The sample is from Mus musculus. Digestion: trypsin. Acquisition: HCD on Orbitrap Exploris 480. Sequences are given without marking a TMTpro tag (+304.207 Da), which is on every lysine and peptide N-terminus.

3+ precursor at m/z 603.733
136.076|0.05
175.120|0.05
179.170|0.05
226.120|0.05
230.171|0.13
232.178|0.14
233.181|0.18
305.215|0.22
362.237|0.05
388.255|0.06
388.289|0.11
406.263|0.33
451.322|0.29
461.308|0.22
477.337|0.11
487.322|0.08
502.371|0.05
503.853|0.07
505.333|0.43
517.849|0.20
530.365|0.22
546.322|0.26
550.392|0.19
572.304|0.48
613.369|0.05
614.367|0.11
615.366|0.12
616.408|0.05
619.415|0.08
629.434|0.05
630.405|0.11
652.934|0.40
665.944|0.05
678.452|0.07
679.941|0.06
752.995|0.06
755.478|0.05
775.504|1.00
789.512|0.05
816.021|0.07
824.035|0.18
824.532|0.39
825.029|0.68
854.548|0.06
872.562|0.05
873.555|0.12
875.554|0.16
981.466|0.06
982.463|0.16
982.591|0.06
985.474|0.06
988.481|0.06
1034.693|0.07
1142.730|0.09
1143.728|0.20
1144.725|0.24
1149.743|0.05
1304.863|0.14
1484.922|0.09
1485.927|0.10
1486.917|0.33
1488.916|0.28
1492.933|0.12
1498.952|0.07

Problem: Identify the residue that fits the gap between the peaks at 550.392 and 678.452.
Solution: The residue matching the gap of 128.060 is glutamine (Q), residue mass 128.059.

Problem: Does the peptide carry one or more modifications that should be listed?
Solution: No, there is none to report.

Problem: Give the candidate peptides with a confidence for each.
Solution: {"TVPKPQVK": "99%"}

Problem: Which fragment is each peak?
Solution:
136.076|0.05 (?)
175.120|0.05 (?)
179.170|0.05 (?)
226.120|0.05 (?)
230.171|0.13 (?)
232.178|0.14 (?)
233.181|0.18 (?)
305.215|0.22 (cleaved tag)
362.237|0.05 (?)
388.255|0.06 (y4²⁺)
388.289|0.11 (?)
406.263|0.33 (b1)
451.322|0.29 (y1)
461.308|0.22 (?)
477.337|0.11 (a2)
487.322|0.08 (b2-H2O)
502.371|0.05 (?)
503.853|0.07 (?)
505.333|0.43 (b2)
517.849|0.20 (b4²⁺)
530.365|0.22 (?)
546.322|0.26 (?)
550.392|0.19 (y2)
572.304|0.48 (?)
613.369|0.05 (?)
614.367|0.11 (?)
615.366|0.12 (?)
616.408|0.05 (?)
619.415|0.08 (?)
629.434|0.05 (int VPK)
630.405|0.11 (b6²⁺)
652.934|0.40 (y6²⁺)
665.944|0.05 (?)
678.452|0.07 (y3)
679.941|0.06 (b7²⁺)
752.995|0.06 (?)
755.478|0.05 (int PKPQ)
775.504|1.00 (y4)
789.512|0.05 (?)
816.021|0.07 (?)
824.035|0.18 (?)
824.532|0.39 (?)
825.029|0.68 (?)
854.548|0.06 (int PKPQV)
872.562|0.05 (?)
873.555|0.12 (?)
875.554|0.16 (?)
981.466|0.06 (?)
982.463|0.16 (?)
982.591|0.06 (?)
985.474|0.06 (?)
988.481|0.06 (?)
1034.693|0.07 (b4)
1142.730|0.09 (?)
1143.728|0.20 (?)
1144.725|0.24 (?)
1149.743|0.05 (?)
1304.863|0.14 (y6)
1484.922|0.09 (?)
1485.927|0.10 (?)
1486.917|0.33 (?)
1488.916|0.28 (?)
1492.933|0.12 (?)
1498.952|0.07 (?)

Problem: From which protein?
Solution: Chromodomain-helicase-DNA-binding protein 2 (Chd2, E9PZM4), residues 185 to 192.

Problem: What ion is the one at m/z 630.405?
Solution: Ion b6²⁺ is the peak at m/z 630.405: the first 6 residues (TVPKPQ), charge 2+.

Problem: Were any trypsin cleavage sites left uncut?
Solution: No.

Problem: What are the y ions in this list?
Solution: y1, y2, y3, y4 and y6.